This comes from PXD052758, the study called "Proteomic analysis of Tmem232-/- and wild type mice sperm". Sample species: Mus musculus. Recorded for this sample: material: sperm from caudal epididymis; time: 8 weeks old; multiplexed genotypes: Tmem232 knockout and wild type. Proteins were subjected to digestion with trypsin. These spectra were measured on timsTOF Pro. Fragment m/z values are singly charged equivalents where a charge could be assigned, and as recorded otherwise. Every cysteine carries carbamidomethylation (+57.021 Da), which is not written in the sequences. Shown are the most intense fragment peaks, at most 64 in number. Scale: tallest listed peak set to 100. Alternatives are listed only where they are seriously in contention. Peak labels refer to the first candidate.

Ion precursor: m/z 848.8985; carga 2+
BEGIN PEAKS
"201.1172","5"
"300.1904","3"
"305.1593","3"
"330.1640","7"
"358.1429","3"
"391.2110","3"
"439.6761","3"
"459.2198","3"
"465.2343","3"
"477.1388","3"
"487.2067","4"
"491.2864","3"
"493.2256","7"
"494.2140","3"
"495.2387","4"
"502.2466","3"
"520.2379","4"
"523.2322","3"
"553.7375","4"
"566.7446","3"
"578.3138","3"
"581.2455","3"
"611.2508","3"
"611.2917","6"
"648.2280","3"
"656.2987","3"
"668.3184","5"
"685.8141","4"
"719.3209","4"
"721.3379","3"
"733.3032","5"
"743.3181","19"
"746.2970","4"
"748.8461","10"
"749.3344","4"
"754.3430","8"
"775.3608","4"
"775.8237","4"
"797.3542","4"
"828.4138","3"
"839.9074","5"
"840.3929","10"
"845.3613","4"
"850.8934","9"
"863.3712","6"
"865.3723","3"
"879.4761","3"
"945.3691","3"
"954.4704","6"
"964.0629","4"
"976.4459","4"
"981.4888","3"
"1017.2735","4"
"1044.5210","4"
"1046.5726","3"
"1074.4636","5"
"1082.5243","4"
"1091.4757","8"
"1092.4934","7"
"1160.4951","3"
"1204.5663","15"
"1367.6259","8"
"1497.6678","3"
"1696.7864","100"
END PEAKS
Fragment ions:
754.3430  y6
954.4704  y8
1091.4757  y9
1367.6259  y11
748.8461  y12++
330.1640  b3
493.2256  b4
743.3181  b6
1204.5663  b10
1074.4636  y9-NH3
465.2343  a4
840.3929  p-NH3++
1696.7864  p
Sequence: SLEYLDLSFNQMSK with a sodium ion in place of a proton (+21.982 Da) (unlocalised)
Estimated probability: 90%
Close rivals: none in contention
Species: Mus musculus | Observed mass: 1695.782 Da